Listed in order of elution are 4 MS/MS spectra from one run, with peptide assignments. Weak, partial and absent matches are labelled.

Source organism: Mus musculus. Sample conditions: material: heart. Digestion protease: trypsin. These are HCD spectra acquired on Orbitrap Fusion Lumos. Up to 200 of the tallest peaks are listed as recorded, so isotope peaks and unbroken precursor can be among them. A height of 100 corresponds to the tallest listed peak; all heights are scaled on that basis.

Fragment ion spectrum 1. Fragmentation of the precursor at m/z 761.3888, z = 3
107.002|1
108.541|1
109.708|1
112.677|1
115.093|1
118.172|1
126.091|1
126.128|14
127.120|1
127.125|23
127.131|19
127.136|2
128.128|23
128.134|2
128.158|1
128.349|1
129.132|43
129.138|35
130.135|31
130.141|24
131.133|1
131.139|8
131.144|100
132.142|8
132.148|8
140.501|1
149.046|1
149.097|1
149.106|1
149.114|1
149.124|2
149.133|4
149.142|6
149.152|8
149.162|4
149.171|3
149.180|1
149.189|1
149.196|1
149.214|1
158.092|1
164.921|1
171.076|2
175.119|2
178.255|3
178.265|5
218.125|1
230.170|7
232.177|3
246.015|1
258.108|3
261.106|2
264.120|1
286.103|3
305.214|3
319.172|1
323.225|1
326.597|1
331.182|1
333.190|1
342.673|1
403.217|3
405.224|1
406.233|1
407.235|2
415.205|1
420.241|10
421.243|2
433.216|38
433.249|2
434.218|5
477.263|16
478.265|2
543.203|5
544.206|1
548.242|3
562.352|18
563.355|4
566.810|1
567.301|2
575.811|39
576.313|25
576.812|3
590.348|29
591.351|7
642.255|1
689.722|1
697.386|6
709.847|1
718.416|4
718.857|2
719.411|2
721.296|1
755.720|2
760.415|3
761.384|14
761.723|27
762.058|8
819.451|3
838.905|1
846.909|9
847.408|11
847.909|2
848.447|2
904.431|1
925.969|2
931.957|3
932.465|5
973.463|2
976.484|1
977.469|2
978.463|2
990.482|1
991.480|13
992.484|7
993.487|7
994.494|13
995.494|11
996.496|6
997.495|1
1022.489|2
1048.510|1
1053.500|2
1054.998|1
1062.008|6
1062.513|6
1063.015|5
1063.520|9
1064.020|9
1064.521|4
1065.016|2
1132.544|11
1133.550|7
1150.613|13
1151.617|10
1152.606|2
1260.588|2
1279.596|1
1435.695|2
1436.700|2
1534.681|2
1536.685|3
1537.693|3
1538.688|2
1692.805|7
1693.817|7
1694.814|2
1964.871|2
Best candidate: [TMTpro]-DGIP[Oxidation]GSP[Oxidation]GDP[Oxidation]GK[TMTpro]DGGSGR
How sure: fair
What each peak is: tag reporter = 131.14 | tag reporter = 129.13 | y9++ = 575.81 | y5 = 433.22 | tag reporter = 129.14 | tag reporter = 130.14 | b3 = 590.35 | p+++ iso1 = 761.72 | y9++ iso1 = 576.31 | tag reporter = 130.14 | tag reporter = 128.13 | tag reporter = 127.13 | tag reporter = 127.13 | a3 = 562.35 | b2 = 477.26 | p+++ = 761.38 | tag reporter = 126.13 | y9 = 1150.61 | y15++ iso1 = 847.41 | b9 = 1132.54 | b1 = 420.24 | y9 iso1 = 1151.62 | y15++ = 846.91 | tag reporter = 132.14 | p+++ iso2 = 762.06 | tag reporter = 131.14 | tag reporter = 132.15 | b3 iso1 = 591.35 | b9 iso1 = 1133.55 | y15 = 1692.81 | y15 iso1 = 1693.82 | y5 iso1 = 434.22 | y17++ iso1 = 932.47 | int P[Oxidation]GSP[Oxidation]GD = 543.20 | a3 iso1 = 563.36 | int P[Oxidation]GS = 258.11 | y9++ iso2 = 576.81 | y6 = 548.24 | y17++ = 931.96 | int P[Oxidation]GD = 286.10 | cleaved tag = 305.21 | y1 = 175.12 | p-NH3+++ = 755.72 | b1 iso1 = 421.24 | b2 iso1 = 478.27 | int P[Oxidation]G = 171.08 | y15++ iso2 = 847.91 | tag reporter = 128.13 | y15 iso2 = 1694.81 | y9-NH3++ = 567.30 | tag reporter = 127.14 | y1-NH3 = 158.09 | tag reporter = 131.13 | int P[Oxidation]GSP[Oxidation]GD iso1 = 544.21 | y12-NH3++ = 709.85 | tag reporter = 127.12 | y5-H2O = 415.21 | y9-H2O++ = 566.81 | y3 = 319.17

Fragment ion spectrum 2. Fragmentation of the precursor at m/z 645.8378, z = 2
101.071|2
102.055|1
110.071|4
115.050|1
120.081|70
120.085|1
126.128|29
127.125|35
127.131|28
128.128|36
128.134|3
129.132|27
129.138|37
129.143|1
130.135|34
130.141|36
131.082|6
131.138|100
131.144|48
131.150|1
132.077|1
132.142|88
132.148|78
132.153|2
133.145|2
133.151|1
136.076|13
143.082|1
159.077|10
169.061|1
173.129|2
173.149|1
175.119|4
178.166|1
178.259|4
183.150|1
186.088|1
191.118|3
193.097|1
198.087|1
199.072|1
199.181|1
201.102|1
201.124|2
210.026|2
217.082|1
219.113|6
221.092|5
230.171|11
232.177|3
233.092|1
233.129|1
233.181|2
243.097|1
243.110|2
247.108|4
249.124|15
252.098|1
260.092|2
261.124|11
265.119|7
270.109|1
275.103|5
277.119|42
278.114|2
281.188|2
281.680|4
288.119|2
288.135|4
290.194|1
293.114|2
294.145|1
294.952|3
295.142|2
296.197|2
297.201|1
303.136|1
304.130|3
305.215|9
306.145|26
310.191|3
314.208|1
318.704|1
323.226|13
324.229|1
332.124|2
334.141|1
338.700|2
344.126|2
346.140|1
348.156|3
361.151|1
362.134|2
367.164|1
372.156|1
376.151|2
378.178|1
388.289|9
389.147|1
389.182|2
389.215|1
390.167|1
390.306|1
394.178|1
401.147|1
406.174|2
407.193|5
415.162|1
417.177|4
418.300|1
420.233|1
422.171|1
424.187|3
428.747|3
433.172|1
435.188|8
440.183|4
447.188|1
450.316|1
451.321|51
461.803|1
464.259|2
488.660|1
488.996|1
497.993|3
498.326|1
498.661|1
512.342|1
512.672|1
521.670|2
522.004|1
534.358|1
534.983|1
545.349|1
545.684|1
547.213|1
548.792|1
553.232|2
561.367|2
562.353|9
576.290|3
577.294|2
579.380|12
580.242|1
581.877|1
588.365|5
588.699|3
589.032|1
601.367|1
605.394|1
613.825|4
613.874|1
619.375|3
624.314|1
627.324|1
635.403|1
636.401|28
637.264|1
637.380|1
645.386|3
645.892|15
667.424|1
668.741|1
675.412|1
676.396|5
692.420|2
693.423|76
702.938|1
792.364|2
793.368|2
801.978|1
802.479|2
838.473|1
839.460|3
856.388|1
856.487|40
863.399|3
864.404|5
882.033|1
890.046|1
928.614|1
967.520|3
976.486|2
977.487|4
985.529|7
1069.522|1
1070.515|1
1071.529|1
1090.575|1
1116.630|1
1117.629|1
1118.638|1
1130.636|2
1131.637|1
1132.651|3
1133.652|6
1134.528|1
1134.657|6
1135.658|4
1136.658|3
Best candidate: SAFEYGGQK[TMTpro]
How sure: firm
Modified residues: a TMTpro tag on K9
Calculated monoisotopic mass: 1289.6577 Da
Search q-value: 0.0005
What each peak is: tag reporter = 131.14 | tag reporter = 132.14 | tag reporter = 132.15 | y4 = 693.42 | imm F = 120.08 | y1 = 451.32 | tag reporter = 131.14 | int FE = 277.12 | y5 = 856.49 | tag reporter = 129.14 | tag reporter = 128.13 | tag reporter = 130.14 | tag reporter = 127.13 | tag reporter = 130.14 | tag reporter = 126.13 | tag reporter = 127.13 | y3 = 636.40 | tag reporter = 129.13 | b3 = 306.15 | int FE-CO = 249.12 | imm Y = 136.08 | y2 = 579.38 | b2 = 159.08 | cleaved tag = 305.22 | y2-NH3 = 562.35 | b4 = 435.19 | int EY-CO = 265.12 | y6 = 985.53 | int AF = 219.11 | int EY-H2O = 275.10 | y4-NH3 = 676.40 | int YG = 221.09 | a4 = 407.19 | b3-H2O = 288.14 | b4-H2O = 417.18 | int FEY = 440.18 | int AF-CO = 191.12 | y6-H2O = 967.52 | y5-NH3 = 839.46 | y3-NH3 = 619.38 | tag reporter = 128.13 | y5++ = 428.75 | int AFE = 348.16 | tag reporter = 133.15 | int EY = 293.11 | int GGQ = 243.11 | tag reporter = 132.15 | int YGGQ = 406.17 | imm Q = 101.07 | y2-H2O = 561.37 | y4-NH3++ = 338.70 | int YGG = 278.11 | y4-H2O = 675.41 | tag reporter = 131.15 | b5-H2O = 580.24 | int GQ = 186.09 | int GG = 115.05 | imm E = 102.06 | int YG-CO = 193.10 | y5-NH3++ = 420.23 | b6-H2O = 637.26 | int FEY-H2O = 422.17 | tag reporter = 129.14 | tag reporter = 133.15

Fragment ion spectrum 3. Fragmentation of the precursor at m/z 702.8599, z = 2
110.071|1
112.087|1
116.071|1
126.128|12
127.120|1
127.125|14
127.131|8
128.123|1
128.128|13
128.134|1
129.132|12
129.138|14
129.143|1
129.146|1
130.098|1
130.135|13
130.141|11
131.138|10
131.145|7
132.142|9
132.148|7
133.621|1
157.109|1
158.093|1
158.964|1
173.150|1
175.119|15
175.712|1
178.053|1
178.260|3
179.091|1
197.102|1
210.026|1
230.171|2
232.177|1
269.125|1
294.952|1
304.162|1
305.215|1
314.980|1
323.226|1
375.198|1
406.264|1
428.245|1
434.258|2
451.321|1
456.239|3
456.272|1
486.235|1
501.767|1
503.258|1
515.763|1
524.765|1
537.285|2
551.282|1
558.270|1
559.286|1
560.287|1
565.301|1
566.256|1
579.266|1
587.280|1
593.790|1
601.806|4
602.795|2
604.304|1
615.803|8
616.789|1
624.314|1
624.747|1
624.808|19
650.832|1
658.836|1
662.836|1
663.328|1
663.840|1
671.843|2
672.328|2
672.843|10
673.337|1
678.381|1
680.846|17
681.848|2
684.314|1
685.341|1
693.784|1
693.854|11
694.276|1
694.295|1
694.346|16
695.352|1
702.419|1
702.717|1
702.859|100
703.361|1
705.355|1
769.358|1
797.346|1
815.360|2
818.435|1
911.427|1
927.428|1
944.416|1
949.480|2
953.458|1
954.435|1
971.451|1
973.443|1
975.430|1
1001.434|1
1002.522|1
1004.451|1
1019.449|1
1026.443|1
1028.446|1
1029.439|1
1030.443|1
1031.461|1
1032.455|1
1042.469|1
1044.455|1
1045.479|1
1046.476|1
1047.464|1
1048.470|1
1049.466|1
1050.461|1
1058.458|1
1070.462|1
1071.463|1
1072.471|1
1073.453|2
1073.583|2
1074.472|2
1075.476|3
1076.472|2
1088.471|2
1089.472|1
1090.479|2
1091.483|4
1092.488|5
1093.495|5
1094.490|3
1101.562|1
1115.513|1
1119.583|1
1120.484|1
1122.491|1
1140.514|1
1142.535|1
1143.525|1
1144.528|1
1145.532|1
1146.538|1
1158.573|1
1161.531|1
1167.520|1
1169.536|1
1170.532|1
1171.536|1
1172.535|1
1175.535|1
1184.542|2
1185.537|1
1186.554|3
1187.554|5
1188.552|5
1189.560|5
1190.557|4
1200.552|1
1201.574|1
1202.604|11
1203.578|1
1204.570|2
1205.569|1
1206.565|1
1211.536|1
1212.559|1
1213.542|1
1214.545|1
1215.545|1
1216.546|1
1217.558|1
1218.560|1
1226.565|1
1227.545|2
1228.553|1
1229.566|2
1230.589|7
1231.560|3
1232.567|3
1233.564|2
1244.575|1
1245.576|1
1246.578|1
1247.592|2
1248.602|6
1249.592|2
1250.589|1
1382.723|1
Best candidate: [TMTpro]-EMLTTQAER with a sodium ion in place of a proton (+21.982 Da) (unlocalised)
How sure: good
What each peak is: p++ = 702.86 | p-NH3++ = 694.35 | y1 = 175.12 | tag reporter = 129.14 | tag reporter = 127.13 | tag reporter = 130.14 | tag reporter = 128.13 | tag reporter = 129.13 | tag reporter = 126.13 | tag reporter = 130.14 | a8 = 1202.60 | p-H2O++ = 693.85 | tag reporter = 131.14 | tag reporter = 132.14 | tag reporter = 127.13 | tag reporter = 132.15 | tag reporter = 131.15 | b8 = 1230.59 | b1 = 456.24 | y8 = 949.48 | a1 = 428.25 | y7 = 818.44 | cleaved tag = 305.22 | a2 = 559.29 | y1-H2O = 157.11 | y1-NH3 = 158.09 | imm R-NH3 = 112.09 | b7 = 1101.56 | y5 = 604.30 | tag reporter = 127.12 | tag reporter = 129.14 | y6 = 705.36 | a2 iso1 = 560.29 | b2 = 587.28 | tag reporter = 128.13 | tag reporter = 128.12 | y2 = 304.16 | p++ iso1 = 703.36 | y3 = 375.20 | y4 = 503.26 | tag reporter = 129.15 | y4-NH3 = 486.24

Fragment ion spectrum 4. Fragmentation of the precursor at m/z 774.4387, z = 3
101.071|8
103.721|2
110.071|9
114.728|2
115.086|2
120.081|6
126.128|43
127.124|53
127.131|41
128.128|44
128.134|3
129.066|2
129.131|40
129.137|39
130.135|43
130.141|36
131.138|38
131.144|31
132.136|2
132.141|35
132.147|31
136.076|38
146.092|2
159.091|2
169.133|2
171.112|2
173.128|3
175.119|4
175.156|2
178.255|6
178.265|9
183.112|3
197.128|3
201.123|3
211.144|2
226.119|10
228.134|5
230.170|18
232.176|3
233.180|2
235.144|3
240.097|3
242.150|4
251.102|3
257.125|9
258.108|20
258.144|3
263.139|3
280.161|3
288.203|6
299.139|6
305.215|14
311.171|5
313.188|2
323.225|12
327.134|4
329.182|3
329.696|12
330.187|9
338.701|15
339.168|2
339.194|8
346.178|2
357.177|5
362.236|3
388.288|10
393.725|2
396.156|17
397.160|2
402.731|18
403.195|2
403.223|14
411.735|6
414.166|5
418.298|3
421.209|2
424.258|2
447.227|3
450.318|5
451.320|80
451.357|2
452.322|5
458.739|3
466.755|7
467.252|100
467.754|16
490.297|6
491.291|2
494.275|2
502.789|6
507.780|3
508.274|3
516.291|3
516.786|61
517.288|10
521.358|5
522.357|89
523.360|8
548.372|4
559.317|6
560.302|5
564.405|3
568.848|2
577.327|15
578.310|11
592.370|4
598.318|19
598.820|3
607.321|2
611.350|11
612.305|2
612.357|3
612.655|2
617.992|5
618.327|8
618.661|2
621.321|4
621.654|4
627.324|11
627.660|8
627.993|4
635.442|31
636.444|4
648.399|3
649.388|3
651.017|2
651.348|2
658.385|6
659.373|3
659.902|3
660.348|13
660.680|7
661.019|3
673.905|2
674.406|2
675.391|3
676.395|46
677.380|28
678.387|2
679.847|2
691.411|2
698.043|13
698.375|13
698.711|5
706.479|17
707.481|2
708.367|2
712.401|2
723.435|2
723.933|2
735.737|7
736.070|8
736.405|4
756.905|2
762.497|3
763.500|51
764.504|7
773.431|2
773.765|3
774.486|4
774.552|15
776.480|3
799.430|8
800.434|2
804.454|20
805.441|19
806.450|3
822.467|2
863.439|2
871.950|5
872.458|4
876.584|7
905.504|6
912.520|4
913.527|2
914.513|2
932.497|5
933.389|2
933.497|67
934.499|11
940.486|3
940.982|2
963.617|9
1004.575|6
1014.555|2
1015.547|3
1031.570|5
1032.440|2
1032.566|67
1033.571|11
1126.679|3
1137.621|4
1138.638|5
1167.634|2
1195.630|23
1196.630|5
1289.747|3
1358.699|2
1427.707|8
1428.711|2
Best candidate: [TMTpro]-GQSVQ[Deamidated]QVYYSIGALAK[TMTpro]
How sure: tentative
Other possibilities: [TMTpro]-GQSVQQ[Deamidated]VYYSIGALAK[TMTpro] [tentative]
The peaks do not settle the modification site.
What each peak is, taking the likeliest candidate: y2 = 522.36 | y1 = 451.32 | b7 = 1032.57 | b6 = 933.50 | tag reporter = 127.12 | y5 = 763.50 | b4 = 676.40 | tag reporter = 128.13 | tag reporter = 126.13 | tag reporter = 130.14 | tag reporter = 127.13 | tag reporter = 129.13 | tag reporter = 129.14 | imm Y = 136.08 | tag reporter = 131.14 | tag reporter = 130.14 | tag reporter = 132.14 | y3 = 635.44 | tag reporter = 131.14 | tag reporter = 132.15 | b8 = 1195.63 | int Q[Deamidated]Q = 258.11 | b5 = 805.44 | y4 = 706.48 | int YYS-H2O = 396.16 | b3 = 577.33 | cleaved tag = 305.22 | b6 iso1 = 934.50 | b7 iso1 = 1033.57 | y7 = 963.62 | y2 iso1 = 523.36 | b10-H2O = 1427.71 | imm Q = 101.07 | y6 = 876.58 | y5 iso1 = 764.50 | int YY-CO = 299.14 | a6 = 905.50 | b3-H2O = 559.32 | b2 = 490.30 | a7 = 1004.58 | b4-H2O = 658.39 | y1 iso1 = 452.32 | int VQ[Deamidated]Q = 357.18 | int YYS = 414.17 | int QV = 228.13 | b8 iso1 = 1196.63 | b3-NH3 = 560.30 | int IGA = 242.15 | int YY = 327.13 | y3 iso1 = 636.44 | a4 = 648.40 | b5 iso1 = 806.45 | int VY = 263.14 | tag reporter = 128.13 | int SI-H2O = 183.11 | int VY-CO = 235.14 | int SIG = 258.14 | int SIGA = 329.18 | int YS = 251.10 | b4-NH3 = 659.37 | y8 = 1126.68 | int SI = 201.12 | b7-NH3 = 1015.55 | y9 = 1289.75 | int SI-CO = 173.13 | b1 = 362.24 | int YSIG = 421.21 | b10-H2O iso1 = 1428.71 | int GA = 129.07 | a8 = 1167.63 | b7-H2O = 1014.56 | int IG = 171.11 | int YYS-H2O iso1 = 397.16 | int GALA = 313.19 | b9 = 1358.70 | y4 iso1 = 707.48 | tag reporter = 132.14